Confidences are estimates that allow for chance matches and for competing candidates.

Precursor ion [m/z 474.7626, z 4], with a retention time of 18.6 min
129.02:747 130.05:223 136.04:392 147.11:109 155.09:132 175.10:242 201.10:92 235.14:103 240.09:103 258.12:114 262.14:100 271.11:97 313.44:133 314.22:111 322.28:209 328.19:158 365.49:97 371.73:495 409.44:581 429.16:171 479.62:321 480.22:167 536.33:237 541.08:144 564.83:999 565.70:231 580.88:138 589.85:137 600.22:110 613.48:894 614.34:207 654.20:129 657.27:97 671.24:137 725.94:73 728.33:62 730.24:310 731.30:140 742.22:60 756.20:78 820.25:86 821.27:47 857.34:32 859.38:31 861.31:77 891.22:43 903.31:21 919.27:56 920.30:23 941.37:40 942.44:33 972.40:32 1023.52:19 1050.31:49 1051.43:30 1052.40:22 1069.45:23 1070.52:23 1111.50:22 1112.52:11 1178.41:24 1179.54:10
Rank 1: LSLDNTGRPSSPSLAPKR
Confidence in the match: weak, 60%
Runners-up: EQIKTLNNKFASFIDK (very weak, 10%); something unlisted (very weak, 30%)
Fragment ions (first sequence):
129.02 747 n/a
130.05 223 n/a
136.04 392 n/a
147.11 109 n/a
155.09 132 n/a
175.10 242 y1
201.10 92 b2
235.14 103 n/a
240.09 103 n/a
258.12 114 n/a
262.14 100 n/a
271.11 97 n/a
313.44 133 n/a
314.22 111 n/a
322.28 209 n/a
328.19 158 n/a
365.49 97 n/a
371.73 495 n/a
409.44 581 n/a
429.16 171 b4
479.62 321 n/a
480.22 167 n/a
536.33 237 n/a
541.08 144 n/a
564.83 999 b11(2+)
565.70 231 n/a
580.88 138 n/a
589.85 137 n/a
600.22 110 n/a
613.48 894 b12(2+)
614.34 207 n/a
654.20 129 n/a
657.27 97 b13(2+)
671.24 137 y6
725.94 73 n/a
728.33 62 n/a
730.24 310 n/a
731.30 140 n/a
742.22 60 n/a
756.20 78 n/a
820.25 86 n/a
821.27 47 n/a
857.34 32 b8
859.38 31 n/a
861.31 77 b17(2+)
891.22 43 n/a
903.31 21 n/a
919.27 56 n/a
920.30 23 n/a
941.37 40 n/a
942.44 33 n/a
972.40 32 n/a
1023.52 19 b10-H2O
1050.31 49 n/a
1051.43 30 n/a
1052.40 22 n/a
1069.45 23 n/a
1070.52 23 n/a
1111.50 22 b11-NH3
1112.52 11 b11-NH3 13C
1178.41 24 n/a
1179.54 10 n/a

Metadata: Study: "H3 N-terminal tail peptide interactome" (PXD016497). Sample species: Xenopus laevis. Sample conditions: material: egg extract; extract: biotinylated H3.3 N-terminal tail peptide pull-down, streptavidin beads. Digestion was done with trypsin. The instrument was Orbitrap Fusion, and the fragmentation method was HCD. Low-resolution MS/MS; allow 0.5 m/z on fragment masses.